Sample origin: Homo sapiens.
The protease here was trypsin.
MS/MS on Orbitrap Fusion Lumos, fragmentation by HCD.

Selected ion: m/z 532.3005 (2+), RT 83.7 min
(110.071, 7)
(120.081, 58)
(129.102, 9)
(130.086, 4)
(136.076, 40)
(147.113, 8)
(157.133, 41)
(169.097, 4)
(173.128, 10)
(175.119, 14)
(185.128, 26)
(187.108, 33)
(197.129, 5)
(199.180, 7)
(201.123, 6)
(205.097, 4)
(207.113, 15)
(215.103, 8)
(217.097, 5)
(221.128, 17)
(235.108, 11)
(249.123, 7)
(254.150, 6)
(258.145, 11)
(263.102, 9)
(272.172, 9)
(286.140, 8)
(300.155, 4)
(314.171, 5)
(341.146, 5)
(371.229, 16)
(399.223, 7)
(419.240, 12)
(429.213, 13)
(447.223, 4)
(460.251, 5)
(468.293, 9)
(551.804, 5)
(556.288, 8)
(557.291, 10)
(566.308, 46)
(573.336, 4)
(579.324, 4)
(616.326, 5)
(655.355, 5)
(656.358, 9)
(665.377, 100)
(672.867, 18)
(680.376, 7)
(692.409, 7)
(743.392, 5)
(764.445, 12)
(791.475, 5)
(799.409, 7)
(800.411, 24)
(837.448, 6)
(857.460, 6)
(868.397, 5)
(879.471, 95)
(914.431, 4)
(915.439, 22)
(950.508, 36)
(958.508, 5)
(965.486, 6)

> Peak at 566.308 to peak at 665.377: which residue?
The gap equals 99.069 and corresponds to valine (V), which has a residue mass of 99.068.

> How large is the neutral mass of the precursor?
1062.586 Da [(m/z − 1.00728) × 2].

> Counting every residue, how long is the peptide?
Its length is 9 residues.

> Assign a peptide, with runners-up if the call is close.
LAN(deam)VVFFPR
P(correct): 99%

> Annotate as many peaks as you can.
{"665.377": "y5", "879.471": "y7", "120.081": "imm. F", "566.308": "y4", "157.133": "a2", "950.508": "y8", "187.108": "internal-N(deam)V-28", "185.128": "b2", "371.229": "a4", "175.119": "y1", "764.445": "y6", "419.240": "y3", "272.172": "y2", "286.140": "internal-AN(deam)V", "215.103": "internal-N(deam)V", "399.223": "b4", "314.171": "internal-N(deam)VV", "300.155": "b3"}

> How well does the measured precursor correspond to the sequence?
Against the calculated m/z of 532.3004, the error is +0.2 ppm.

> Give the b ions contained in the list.
b2, b3 and b4.

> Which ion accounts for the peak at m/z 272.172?
m/z 272.172 corresponds to y2, i.e. the last 2 residues (PR), charge 1+.